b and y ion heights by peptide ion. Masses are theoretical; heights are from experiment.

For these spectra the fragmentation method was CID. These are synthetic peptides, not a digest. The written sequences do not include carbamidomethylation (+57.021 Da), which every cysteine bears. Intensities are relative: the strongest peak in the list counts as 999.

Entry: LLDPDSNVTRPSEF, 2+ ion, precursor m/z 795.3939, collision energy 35
295.13 30 y2
342.20 110 b3
479.21 500 y4
518.76 20 y9++
554.28 50 b5
576.27 20 y10++
604.82 10 b11++
624.80 999 y11++
635.31 140 y5
641.31 60 b6
648.33 60 b12++
682.31 480 y12++
712.85 569 b13++
736.36 300 y6
738.85 110 y13++
755.36 110 b7
835.43 90 y7
854.43 120 b8
949.47 90 y8
955.47 150 b9
1036.51 90 y9
1111.57 759 b10
1248.59 440 y11
1295.66 10 b12
1363.61 220 y12

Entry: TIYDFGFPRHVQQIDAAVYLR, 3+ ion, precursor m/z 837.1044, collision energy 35
451.27 30 y3
493.23 40 b4
549.27 20 b9++
550.33 50 y4
617.80 30 b10++
621.37 60 y5
640.30 20 b5
667.34 100 b11++
692.41 240 y6
697.32 20 b6
706.89 40 y12++
731.37 140 b12++
784.94 30 y13++
795.40 190 b13++
807.44 220 y7
844.39 20 b7
851.94 80 b14++
907.00 160 y15++
909.45 130 b15++
920.52 100 y8
935.51 669 y16++
944.97 40 b16++
980.49 50 b17++
1009.04 480 y17++
1030.02 60 b18++
1048.58 100 y9
1066.56 380 y18++
1097.54 20 b9
1111.56 20 b19++
1148.09 999 y19++
1168.10 30 b20++
1176.64 70 y10
1234.60 40 b10
1275.71 10 y11
1333.67 30 b11
1412.76 20 y12

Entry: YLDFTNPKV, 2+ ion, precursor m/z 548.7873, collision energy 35
277.15 250 b2
343.23 110 y3
392.18 120 b3
457.28 70 y4
467.26 20 y8++
490.25 120 b8++
539.25 150 b4
558.32 100 y5
640.30 50 b5
705.39 140 y6
754.34 70 b6
820.42 999 y7
851.39 10 b7
933.50 40 y8
979.49 30 b8

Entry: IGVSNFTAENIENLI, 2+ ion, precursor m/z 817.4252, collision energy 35
359.23 143 y3
471.26 428 b5
488.27 571 y4
601.36 571 y5
618.32 285 b6
715.40 999 y6
719.37 428 b7
790.41 999 b8
844.44 713 y7
915.48 428 y8
919.45 999 b9
1016.53 571 y9
1033.49 285 b10
1146.58 999 b11
1275.62 571 b12
1277.64 285 y11
1389.66 571 b13

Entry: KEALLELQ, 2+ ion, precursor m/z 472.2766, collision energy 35
147.08 310 y1
258.14 40 b2
260.16 450 y2
278.18 20 b5++
329.18 70 b3
342.70 10 b6++
389.20 519 y3
399.24 100 b7++
442.27 519 b4
502.29 370 y4
555.35 999 b5
615.37 70 y5
684.39 579 b6
686.41 50 y6
797.48 879 b7

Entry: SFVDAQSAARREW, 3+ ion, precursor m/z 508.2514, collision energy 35
235.11 70 b2
334.14 20 y2
537.78 20 y9++
595.31 150 b11++
644.82 999 y11++

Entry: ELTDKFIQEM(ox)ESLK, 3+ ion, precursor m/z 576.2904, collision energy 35
243.13 19 b2
260.20 55 y2
344.18 37 b3
347.23 74 y3
367.69 92 b6++
376.68 111 y6++
424.23 37 b7++
440.71 999 y7++
476.27 111 y4
497.25 185 y8++
552.78 55 b9++
570.78 407 y9++
623.31 185 y5
626.30 37 b10++
634.83 166 y10++
690.82 19 b11++
692.34 296 y11++
734.37 55 b6
742.87 592 y12++
752.35 629 y6
880.41 481 y7

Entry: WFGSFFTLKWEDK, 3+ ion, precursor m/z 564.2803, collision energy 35
262.14 60 y2
289.13 100 y4++
334.15 60 b2
409.72 10 y6++
460.25 40 y7++
533.78 60 y8++
577.26 40 y4
607.32 40 y9++
650.83 130 y10++
679.34 999 y11++
705.36 10 y5
715.35 20 b11++
752.88 380 y12++
772.35 40 b6
772.86 100 b12++

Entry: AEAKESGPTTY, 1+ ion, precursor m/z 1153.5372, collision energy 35
384.18 20 y3
400.22 50 b4
481.23 50 y4
529.26 310 b5
538.25 50 y5
616.29 240 b6
625.28 70 y6
673.32 270 b7
754.33 230 y7
770.37 20 b8
871.42 170 b9
882.42 270 y8
953.46 999 y9
972.46 849 b10
1082.50 20 y10

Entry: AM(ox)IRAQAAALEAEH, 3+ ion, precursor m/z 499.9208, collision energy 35
156.08 55 y1
219.08 28 b2
243.10 28 y4++
244.64 55 b4++
285.12 55 y2
299.65 166 y5++
332.16 83 b3
335.16 111 y6++
344.18 194 b6++
356.16 222 y3
370.68 222 y7++
379.70 416 b7++
406.20 250 y8++
415.22 943 b8++
450.74 860 b9++
470.23 194 y9++
485.20 999 y4
488.26 305 b4
507.28 111 b10++
559.30 28 b5
571.80 222 b11++
583.80 194 y11++
598.28 666 y5
607.32 83 b12++
640.34 805 y12++
669.32 721 y6
671.84 111 b13++
687.36 111 b6
713.86 55 y13++
740.36 222 y7
758.40 139 b7
811.39 83 y8
829.43 139 b8
900.47 222 b9
1013.56 28 b10

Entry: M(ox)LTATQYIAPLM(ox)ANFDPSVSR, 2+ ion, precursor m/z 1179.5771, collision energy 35
545.30 250 y5
660.33 60 y6
662.32 30 b6
807.40 80 y7
825.38 50 b7
921.44 120 y8
938.47 90 b8
963.47 10 y17++
992.48 190 y9
1009.50 200 b9
1049.52 20 y19++
1106.56 10 b10
1139.52 110 y10
1219.64 20 b11
1252.60 20 y11
1349.65 999 y12
1366.67 30 b12
1420.69 639 y13
1437.71 20 b13
1533.77 150 y14
1551.75 10 b14
1696.84 90 y15
1698.82 50 b15
1813.85 60 b16
1824.89 20 y16
1925.94 20 y17

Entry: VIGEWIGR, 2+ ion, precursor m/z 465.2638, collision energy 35
213.16 240 b2
232.14 40 y2
270.18 10 b3
345.22 40 y3
399.22 70 b4
415.73 30 y7++
531.30 130 y4
585.30 20 b5
660.35 30 y5
698.39 30 b6
717.37 999 y6
830.45 30 y7